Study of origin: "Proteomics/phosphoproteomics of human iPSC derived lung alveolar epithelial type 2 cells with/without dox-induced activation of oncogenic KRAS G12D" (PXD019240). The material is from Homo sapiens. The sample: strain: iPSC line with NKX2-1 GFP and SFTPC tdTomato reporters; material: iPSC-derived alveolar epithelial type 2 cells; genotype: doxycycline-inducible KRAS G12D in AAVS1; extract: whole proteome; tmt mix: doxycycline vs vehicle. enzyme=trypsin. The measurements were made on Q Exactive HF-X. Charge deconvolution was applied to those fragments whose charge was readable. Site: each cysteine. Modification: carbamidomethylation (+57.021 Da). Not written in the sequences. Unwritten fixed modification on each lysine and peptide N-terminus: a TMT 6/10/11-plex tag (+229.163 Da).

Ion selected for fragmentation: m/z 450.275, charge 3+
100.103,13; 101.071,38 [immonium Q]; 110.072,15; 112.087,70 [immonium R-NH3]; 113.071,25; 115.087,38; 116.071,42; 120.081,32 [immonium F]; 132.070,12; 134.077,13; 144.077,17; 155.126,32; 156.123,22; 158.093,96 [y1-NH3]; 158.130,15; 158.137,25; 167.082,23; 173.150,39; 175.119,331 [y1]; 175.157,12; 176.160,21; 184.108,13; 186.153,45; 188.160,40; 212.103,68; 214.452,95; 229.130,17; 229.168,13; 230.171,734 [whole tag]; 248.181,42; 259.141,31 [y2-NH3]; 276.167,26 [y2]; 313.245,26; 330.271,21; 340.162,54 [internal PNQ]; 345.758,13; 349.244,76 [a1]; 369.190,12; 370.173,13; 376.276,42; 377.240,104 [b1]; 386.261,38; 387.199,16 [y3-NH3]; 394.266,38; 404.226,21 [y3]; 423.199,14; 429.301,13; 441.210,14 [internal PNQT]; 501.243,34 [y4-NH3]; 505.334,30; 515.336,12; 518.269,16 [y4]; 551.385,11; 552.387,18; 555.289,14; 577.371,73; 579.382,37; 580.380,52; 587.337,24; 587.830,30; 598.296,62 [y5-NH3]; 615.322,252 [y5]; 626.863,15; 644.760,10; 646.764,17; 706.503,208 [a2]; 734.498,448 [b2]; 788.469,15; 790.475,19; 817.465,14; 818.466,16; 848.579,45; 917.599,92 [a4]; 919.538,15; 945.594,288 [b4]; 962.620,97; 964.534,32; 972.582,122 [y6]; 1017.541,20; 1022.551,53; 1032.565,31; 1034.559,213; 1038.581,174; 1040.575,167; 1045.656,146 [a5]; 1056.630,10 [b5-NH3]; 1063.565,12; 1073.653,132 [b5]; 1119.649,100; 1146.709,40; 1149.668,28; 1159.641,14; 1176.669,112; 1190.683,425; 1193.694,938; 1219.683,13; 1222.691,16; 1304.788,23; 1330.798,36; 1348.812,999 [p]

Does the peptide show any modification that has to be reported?
None to report.

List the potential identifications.
1. FKPNQTR	0.99